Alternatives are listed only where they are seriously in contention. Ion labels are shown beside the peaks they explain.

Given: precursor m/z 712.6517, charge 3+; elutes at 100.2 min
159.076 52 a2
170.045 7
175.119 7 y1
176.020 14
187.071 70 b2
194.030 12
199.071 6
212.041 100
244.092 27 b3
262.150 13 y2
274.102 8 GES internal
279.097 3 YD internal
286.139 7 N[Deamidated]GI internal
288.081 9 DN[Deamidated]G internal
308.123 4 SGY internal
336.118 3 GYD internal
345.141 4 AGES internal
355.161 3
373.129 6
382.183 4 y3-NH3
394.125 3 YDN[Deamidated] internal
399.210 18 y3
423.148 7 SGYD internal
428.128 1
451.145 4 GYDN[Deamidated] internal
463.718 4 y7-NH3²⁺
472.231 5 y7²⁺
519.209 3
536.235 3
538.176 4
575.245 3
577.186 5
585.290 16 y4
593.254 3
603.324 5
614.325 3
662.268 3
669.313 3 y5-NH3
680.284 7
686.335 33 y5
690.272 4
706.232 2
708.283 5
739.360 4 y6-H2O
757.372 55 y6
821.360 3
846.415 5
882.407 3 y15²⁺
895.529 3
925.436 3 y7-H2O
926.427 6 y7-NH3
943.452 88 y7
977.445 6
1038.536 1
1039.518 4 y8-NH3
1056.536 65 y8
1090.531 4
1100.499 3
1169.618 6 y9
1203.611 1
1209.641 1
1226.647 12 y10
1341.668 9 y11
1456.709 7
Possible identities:
1. DAGESGYDN[Deamidated]GIIWATWHSR (prob. 0.98)
PTMs: deamidation on N9
Chemical formula: C94H130N26O32
Precursor error: -0.6 ppm
Cleavages seen: 14 of 18
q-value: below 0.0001
Order not shown by the fragments: D1-A2, S5-D8

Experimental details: Species of origin: Salmo salar. Conditions of this sample: material: blood plasma. Proteolysis: trypsin. Data acquired on Q Exactive.